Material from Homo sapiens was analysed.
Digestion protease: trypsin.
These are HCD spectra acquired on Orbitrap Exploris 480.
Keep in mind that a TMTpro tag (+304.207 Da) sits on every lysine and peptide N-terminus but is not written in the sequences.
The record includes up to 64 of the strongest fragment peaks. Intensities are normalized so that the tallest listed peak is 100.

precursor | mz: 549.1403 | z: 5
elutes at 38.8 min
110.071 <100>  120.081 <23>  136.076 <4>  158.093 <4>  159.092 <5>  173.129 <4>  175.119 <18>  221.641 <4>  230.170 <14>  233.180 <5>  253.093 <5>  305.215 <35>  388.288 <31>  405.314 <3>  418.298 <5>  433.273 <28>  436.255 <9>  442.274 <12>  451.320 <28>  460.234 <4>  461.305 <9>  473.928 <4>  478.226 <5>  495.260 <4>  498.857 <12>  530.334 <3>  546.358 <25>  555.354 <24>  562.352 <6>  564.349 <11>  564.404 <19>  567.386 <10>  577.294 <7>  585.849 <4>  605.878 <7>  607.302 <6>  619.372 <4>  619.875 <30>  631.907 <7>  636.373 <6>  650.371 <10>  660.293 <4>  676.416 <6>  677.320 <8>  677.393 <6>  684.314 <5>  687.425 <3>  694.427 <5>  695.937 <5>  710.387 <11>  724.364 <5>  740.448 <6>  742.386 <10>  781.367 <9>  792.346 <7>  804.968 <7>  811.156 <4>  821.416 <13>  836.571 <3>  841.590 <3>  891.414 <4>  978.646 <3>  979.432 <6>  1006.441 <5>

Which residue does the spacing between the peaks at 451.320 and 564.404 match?
Gap 113.084: leucine or isoleucine (L/I), residue mass 113.084.

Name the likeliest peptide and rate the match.
1. QIMKEIQEHKIK (0.99)

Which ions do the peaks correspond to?
451.320 is y1+, 564.404 is y2+, 498.857 is y3++, 567.386 is y4++, 631.907 is y5++, 695.937 is y6++, 433.273 is b1+, 546.358 is b2+, 677.393 is b3+, 555.354 is b4++, 619.875 is b5++, 676.416 is b6++, 740.448 is b7++, 804.968 is b8++, 687.425 is y6-NH3++, 562.352 is KE internal, 564.349 is MK internal, 110.071 is imm. H, 305.215 is cleaved tag

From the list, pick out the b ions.
b1, b2, b3, b4, b5, b6, b7 and b8.

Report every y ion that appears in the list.
y1, y2, y3, y4, y5 and y6.

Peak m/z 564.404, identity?
What appears at m/z 564.404 is y2+, namely the last 2 residues (IK), charge 1+.

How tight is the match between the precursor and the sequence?
Calculation gives m/z 549.1429, hence an error of -4.7 ppm.